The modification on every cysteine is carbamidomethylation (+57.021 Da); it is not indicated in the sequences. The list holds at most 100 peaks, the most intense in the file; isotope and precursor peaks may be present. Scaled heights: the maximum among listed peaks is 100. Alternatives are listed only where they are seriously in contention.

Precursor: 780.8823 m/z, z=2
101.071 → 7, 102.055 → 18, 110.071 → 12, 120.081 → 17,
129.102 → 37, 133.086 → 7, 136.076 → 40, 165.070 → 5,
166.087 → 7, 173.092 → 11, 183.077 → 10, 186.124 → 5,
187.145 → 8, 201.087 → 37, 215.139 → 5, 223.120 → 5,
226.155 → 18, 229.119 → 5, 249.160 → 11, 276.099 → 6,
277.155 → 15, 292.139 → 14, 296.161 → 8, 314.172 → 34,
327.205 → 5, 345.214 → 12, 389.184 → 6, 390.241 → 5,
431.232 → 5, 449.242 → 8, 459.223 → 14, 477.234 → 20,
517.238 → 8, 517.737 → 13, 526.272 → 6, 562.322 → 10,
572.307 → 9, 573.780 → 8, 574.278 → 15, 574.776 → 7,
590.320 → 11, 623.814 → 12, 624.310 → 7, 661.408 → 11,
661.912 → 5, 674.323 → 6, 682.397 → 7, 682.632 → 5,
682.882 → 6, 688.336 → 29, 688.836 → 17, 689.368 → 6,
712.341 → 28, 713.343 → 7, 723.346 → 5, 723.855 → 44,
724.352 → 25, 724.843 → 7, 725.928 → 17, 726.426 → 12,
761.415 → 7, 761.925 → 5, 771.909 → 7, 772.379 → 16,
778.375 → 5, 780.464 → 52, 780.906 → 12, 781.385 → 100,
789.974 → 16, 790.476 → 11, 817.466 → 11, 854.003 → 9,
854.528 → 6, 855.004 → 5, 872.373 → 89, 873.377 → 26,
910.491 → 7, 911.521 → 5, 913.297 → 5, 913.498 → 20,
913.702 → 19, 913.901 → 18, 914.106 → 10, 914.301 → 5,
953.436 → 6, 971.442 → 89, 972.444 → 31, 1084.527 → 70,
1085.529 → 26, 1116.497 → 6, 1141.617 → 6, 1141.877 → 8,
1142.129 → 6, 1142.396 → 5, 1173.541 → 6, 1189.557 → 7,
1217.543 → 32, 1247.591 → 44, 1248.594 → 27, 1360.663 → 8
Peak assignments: 166.09 y1 +F; 712.34 y6; 872.37 y7 +C; 971.44 y8 +V; 1084.53 y9 +L; 1247.59 y10 +Y; 1360.66 y11 +L; 201.09 b2 +EA; 314.17 b3 +L; 477.23 b4 +Y; 590.32 b5 +L; 953.44 y8-H2O; 183.08 b2-H2O; 296.16 b3-H2O; 459.22 b4-H2O; 572.31 b5-H2O; 102.06 a1; 173.09 a2; 449.24 a4; 562.32 a5; 249.16 int(LY-CO); 277.16 int(LY); 390.24 int(LYL); 120.08 imm. F; 136.08 imm. Y; 713.34 y6 isotope; 873.38 y7 isotope; 972.44 y8 isotope; 1085.53 y9 isotope; 1248.59 y10 isotope
Match: EALYLVCGERGFF
Confidence in the match: very strong, 99%
Close rivals: none
Modified residues: only the fixed ones
Monoisotopic mass: 1559.7443 Da
Error: +3.7 ppm

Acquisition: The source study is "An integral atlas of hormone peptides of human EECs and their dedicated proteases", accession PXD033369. The sample was prepared from Homo sapiens. The samples were not digested with a protease. Measurements were performed with Orbitrap Exploris 480 as the instrument.